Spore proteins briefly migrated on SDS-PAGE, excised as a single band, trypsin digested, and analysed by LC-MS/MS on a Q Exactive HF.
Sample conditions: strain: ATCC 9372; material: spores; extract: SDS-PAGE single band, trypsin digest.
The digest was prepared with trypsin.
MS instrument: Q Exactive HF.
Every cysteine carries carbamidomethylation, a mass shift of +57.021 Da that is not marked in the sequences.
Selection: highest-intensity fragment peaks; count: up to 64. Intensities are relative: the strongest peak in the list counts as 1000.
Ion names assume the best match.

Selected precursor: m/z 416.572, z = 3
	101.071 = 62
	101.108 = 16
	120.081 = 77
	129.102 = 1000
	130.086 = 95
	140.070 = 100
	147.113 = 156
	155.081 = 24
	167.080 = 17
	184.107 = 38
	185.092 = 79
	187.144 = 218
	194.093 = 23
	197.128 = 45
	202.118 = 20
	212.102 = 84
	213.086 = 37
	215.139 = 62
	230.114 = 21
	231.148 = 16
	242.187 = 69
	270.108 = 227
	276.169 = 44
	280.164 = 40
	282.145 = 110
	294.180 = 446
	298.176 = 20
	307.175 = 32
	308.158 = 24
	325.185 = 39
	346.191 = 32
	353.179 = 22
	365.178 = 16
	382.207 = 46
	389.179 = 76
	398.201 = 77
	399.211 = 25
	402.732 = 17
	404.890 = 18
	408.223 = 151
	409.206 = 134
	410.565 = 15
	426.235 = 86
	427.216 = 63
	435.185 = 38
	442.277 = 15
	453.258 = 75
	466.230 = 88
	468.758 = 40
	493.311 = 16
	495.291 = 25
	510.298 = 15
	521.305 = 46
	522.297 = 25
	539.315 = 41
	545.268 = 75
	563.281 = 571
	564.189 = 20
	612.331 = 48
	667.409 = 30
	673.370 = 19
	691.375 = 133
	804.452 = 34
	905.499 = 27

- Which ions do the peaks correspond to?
  y1-H2O 129.102, y5 563.281, y2 294.180, internal PGD 270.108, internal TL-CO 187.144, y1 147.113, y3 409.206, y6 691.375, y5++ 282.145, y1-NH3 130.086, y4 466.230, b4-H2O 426.235, b2-H2O 212.102, immonium F 120.081, internal KPGD 398.201, y8++ 453.258, y5-H2O 545.268, internal LK 242.187, b4-NH3 427.216, a1 101.071, internal TL 215.139, internal TL-H2O 197.128, y2-H2O 276.169, b5-H2O 539.315, b9-H2O++ 468.758, b3-H2O 325.185, b2-NH3 213.086, y7 804.452, y6++ 346.191, b6-H2O 667.409, y8 905.499, internal PG 155.081, b2 230.114, a2 202.118, y6-H2O 673.370, y7++ 402.732, immonium K 101.108, precursor-H2O+++ 410.565

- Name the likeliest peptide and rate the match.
  QTLTLKPGDFK
Estimated confidence: firm, 99%

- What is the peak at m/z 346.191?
  The peak at m/z 346.191 is the ion y6++, which here means the last 6 residues (KPGDFK), charge 2+.

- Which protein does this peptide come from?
  Bifunctional cytochrome P450/NADPH--P450 reductase (BATR1942_01195, A0ABN3Z921), residues 438 to 448.

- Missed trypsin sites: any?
  The peptide contains none.

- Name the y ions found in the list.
  y1, y2, y3, y4, y5, y6, y7 and y8.